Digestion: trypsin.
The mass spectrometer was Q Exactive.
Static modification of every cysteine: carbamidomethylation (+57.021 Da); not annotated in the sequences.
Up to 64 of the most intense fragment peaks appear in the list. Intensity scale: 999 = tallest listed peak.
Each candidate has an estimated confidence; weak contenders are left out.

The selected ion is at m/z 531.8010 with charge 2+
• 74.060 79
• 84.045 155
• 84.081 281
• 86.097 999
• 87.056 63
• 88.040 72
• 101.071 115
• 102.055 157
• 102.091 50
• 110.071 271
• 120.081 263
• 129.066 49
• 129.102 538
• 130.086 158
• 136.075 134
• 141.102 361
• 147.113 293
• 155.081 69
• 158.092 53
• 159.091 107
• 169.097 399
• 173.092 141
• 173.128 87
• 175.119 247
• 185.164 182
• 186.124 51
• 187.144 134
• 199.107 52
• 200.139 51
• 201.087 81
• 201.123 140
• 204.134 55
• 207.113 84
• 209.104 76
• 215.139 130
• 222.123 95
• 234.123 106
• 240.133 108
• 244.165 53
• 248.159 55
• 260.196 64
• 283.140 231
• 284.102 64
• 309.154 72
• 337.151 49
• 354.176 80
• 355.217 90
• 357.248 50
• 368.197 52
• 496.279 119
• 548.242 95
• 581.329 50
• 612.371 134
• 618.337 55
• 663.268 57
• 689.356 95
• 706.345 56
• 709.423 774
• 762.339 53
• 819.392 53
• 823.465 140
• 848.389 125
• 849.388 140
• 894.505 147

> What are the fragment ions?
74.060 = immonium T, 84.081 = immonium K-NH3, 86.097 = immonium L/I, 87.056 = immonium N, 129.102 = y1-H2O+, 130.086 = y1-NH3+, 141.102 = a2+, 147.113 = y1+, 155.081 = GP internal, 169.097 = b2+, 199.107 = PT internal, 222.123 = b3-H2O+, 240.133 = b3+, 260.196 = y2+, 283.140 = PAN internal, 309.154 = NPP internal, 337.151 = b4-NH3+, 354.176 = b4+, 355.217 = y7++, 357.248 = y3+, 496.279 = y10++, 612.371 = y6+, 706.345 = b8+, 709.423 = y7+, 823.465 = y8+, 894.505 = y9+

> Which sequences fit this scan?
{"APANPPTGPLK": "confident"}

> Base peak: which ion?
m/z: 86.097 | Ion: immonium L/I | Description: the immonium ion of leucine or isoleucine

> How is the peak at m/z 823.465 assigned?
Peak m/z 823.465 -> y8+: the last 8 residues (NPPTGPLK), charge 1+.